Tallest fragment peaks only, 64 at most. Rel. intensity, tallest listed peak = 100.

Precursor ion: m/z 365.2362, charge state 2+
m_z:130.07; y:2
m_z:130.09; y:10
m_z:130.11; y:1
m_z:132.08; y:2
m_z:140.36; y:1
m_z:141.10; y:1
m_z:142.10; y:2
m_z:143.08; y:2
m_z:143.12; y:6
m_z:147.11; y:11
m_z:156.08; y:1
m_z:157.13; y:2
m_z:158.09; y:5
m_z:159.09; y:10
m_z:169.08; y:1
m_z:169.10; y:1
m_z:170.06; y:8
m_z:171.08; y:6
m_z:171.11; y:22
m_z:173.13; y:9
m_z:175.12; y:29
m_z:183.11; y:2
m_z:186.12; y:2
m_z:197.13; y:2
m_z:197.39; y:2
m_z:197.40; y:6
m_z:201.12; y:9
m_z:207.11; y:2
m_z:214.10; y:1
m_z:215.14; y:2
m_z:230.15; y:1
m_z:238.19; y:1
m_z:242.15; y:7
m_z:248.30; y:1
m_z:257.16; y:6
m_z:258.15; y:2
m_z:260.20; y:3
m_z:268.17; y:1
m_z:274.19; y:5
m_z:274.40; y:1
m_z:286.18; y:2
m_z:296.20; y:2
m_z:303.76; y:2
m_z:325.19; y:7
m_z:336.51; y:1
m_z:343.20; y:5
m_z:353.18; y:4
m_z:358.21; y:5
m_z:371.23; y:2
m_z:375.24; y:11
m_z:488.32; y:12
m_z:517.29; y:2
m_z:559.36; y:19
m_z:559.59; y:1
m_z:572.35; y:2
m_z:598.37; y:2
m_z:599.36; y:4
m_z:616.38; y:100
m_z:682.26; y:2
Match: IGALTVR (very strong)
PTMs: none | Chemical formula: C32H60N10O9 | Precursor error: +4.6 ppm | Share of listed intensity explained: 70% | Bonds covered: 6 of 6 | Measured neutral mass: 728.458 Da
Interpreted peaks:
m_z:130.07; y:2; label:unknown
m_z:130.09; y:10; label:unknown
m_z:130.11; y:1; label:unknown
m_z:132.08; y:2; label:unknown
m_z:140.36; y:1; label:unknown
m_z:141.10; y:1; label:unknown
m_z:142.10; y:2; label:unknown
m_z:143.08; y:2; label:unknown
m_z:143.12; y:6; label:a2+
m_z:147.11; y:11; label:unknown
m_z:156.08; y:1; label:unknown
m_z:157.13; y:2; label:unknown
m_z:158.09; y:5; label:y1-NH3+
m_z:159.09; y:10; label:unknown
m_z:169.08; y:1; label:unknown
m_z:169.10; y:1; label:unknown
m_z:170.06; y:8; label:unknown
m_z:171.08; y:6; label:unknown
m_z:171.11; y:22; label:b2+
m_z:173.13; y:9; label:internal-TV-CO
m_z:175.12; y:29; label:y1+
m_z:183.11; y:2; label:internal-TV-H2O
m_z:186.12; y:2; label:unknown
m_z:197.13; y:2; label:internal-LT-H2O
m_z:197.39; y:2; label:unknown
m_z:197.40; y:6; label:unknown
m_z:201.12; y:9; label:internal-TV
m_z:207.11; y:2; label:unknown
m_z:214.10; y:1; label:unknown
m_z:215.14; y:2; label:internal-LT
m_z:230.15; y:1; label:unknown
m_z:238.19; y:1; label:unknown
m_z:242.15; y:7; label:b3+
m_z:248.30; y:1; label:unknown
m_z:257.16; y:6; label:y2-NH3+
m_z:258.15; y:2; label:unknown
m_z:260.20; y:3; label:unknown
m_z:268.17; y:1; label:internal-ALT-H2O
m_z:274.19; y:5; label:y2+
m_z:274.40; y:1; label:unknown
m_z:286.18; y:2; label:internal-ALT
m_z:296.20; y:2; label:unknown
m_z:303.76; y:2; label:unknown
m_z:325.19; y:7; label:unknown
m_z:336.51; y:1; label:unknown
m_z:343.20; y:5; label:internal-GALT
m_z:353.18; y:4; label:unknown
m_z:358.21; y:5; label:y3-NH3+
m_z:371.23; y:2; label:unknown
m_z:375.24; y:11; label:y3+
m_z:488.32; y:12; label:y4+
m_z:517.29; y:2; label:unknown
m_z:559.36; y:19; label:y5+
m_z:559.59; y:1; label:unknown
m_z:572.35; y:2; label:unknown
m_z:598.37; y:2; label:y6-H2O+
m_z:599.36; y:4; label:y6-NH3+
m_z:616.38; y:100; label:y6+
m_z:682.26; y:2; label:unknown

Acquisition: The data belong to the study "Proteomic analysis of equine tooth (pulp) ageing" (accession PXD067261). Sample: Equus caballus. Proteins were cut into peptides with trypsin. Which instrument? Q Exactive HF.